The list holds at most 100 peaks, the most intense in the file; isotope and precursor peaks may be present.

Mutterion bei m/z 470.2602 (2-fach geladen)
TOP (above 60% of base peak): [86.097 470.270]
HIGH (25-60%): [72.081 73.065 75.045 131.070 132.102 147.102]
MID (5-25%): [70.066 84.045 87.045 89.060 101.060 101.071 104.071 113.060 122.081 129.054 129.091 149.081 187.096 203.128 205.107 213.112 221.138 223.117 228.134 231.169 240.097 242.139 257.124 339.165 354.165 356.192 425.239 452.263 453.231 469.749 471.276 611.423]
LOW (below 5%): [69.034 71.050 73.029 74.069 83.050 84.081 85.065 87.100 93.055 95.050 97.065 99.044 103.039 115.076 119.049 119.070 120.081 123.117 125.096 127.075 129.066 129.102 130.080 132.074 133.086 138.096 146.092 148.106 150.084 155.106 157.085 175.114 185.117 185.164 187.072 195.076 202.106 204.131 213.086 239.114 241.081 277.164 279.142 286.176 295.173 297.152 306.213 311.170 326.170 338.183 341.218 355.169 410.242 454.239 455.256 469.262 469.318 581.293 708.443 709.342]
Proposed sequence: [Gln->pyro-Glu]-QELVQQVL
Probability correct: 95%
Mods: cyclisation to pyroglutamate on the N-terminus
Elemental formula: C42H70N10O14
Calculated monoisotopic mass: 938.5073 Da
Share of listed intensity explained: 27%
Backbone bonds with an ion: 6 of 7
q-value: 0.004
Precursor neutral mass: 938.506 Da
What each peak is: 72.08 [immonium V], 84.05 [a1+], 86.10 [immonium L/I], 87.10 [immonium L/I M+1], 101.07 [immonium Q], 132.10 [y1+], 213.09 [a2+], 231.17 [y2+], 241.08 [b2+], 326.17 [a3+], 341.22 [y3-H2O+], 354.17 [b3+], 355.17 [b3+ M+1], 356.19 [int. VQQ], 425.24 [a4+], 453.23 [b4+], 581.29 [b5+], 709.34 [b6+]

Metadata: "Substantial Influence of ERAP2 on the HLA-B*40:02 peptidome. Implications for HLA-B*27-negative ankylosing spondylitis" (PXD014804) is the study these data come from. Sample species: Homo sapiens. Experimental condition: strain: HMy2.C1R transfected with HLA-B*40:02; material: B lymphoblastoid cells; extract: HLA class I-bound peptides (W6/32 immunoaffinity, acid elution). There was no protease digestion in this experiment. For these measurements the instrument was Q Exactive and fragmentation was done by HCD.